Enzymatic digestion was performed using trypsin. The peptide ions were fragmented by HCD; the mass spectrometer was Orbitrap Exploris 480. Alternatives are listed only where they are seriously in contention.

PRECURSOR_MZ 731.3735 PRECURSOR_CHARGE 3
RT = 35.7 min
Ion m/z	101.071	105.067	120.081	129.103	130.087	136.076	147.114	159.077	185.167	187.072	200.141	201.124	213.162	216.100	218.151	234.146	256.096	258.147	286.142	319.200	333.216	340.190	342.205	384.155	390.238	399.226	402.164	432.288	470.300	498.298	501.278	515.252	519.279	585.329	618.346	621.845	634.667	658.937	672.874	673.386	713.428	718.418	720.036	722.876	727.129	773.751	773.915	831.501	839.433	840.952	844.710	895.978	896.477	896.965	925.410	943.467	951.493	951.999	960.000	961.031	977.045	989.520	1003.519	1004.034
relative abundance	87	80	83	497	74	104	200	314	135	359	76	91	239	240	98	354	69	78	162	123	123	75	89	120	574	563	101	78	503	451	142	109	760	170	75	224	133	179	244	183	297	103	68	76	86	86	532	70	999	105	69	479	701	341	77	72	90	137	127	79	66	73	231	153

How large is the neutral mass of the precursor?
Evaluating 3 × (m/z − 1.00728) gives 2191.099 Da.

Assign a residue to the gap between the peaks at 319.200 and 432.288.
Gap 113.088: leucine or isoleucine (L/I), residue mass 113.084.

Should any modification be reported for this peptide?
No modification to report.

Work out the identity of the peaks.
147.114 y1 +K, 218.151 y2 +A, 319.200 y3 +T, 432.288 y4 +I, 672.874 y13(2+), 773.915 y15(2+) +SD, 839.433 y16(2+) +M, 895.978 y17(2+) +L, 960.000 y18(2+) +Q, 1003.519 y19(2+) +S, 187.072 b2 +DA, 402.164 b4 +SQ, 515.252 b5 +L, 129.103 y1-H2O, 130.087 y1-NH3, 200.141 y2-H2O, 201.124 y2-NH3, 951.493 y18-NH3(2+), 256.096 b3-H2O, 384.155 b4-H2O, 159.077 a2, 101.071 Imm-Q, 896.477 y17(2+) M+1, 951.999 y18-NH3(2+) M+1

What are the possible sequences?
  DASQLMSDAGDRSLLAEITAK (firm)

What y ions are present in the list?
y1, y2, y3, y4, y13, y15, y16, y17, y18 and y19.